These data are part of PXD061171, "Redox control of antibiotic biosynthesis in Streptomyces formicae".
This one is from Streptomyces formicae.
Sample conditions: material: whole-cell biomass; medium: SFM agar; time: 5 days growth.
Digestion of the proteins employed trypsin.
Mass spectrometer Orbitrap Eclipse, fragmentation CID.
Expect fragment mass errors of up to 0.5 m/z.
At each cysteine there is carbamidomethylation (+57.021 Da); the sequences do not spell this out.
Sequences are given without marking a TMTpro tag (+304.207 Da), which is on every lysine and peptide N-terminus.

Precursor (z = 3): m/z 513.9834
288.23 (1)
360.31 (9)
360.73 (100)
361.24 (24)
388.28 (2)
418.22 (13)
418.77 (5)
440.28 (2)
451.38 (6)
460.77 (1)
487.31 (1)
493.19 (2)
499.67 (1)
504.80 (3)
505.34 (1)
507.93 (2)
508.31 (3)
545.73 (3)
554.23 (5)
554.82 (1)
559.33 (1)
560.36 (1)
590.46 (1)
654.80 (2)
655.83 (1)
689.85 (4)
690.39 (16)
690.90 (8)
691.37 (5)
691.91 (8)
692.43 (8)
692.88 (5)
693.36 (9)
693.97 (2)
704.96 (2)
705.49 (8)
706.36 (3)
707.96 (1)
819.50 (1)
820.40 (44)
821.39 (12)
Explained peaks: 451.38 (y1); 360.73 (y3++); 418.22 (y4++); 705.49 (b4); 820.40 (b5); 508.31 (parent-H2O+++); 706.36 (b4 M+1); 821.39 (b5 M+1)
Candidates:
#1 AITDDLRK: probable
Modified residues: only the fixed ones; Theoretical neutral mass: 1538.9277 Da; Matched intensity: 58%; Cleavages seen: 3 of 7; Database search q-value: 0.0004; Protein: Heparin binding hemagglutinin HbhA (KY5_3754c, A0A291QAW6); Residues: 2-9; Stretches of unproven order: A1-D4, L6-R7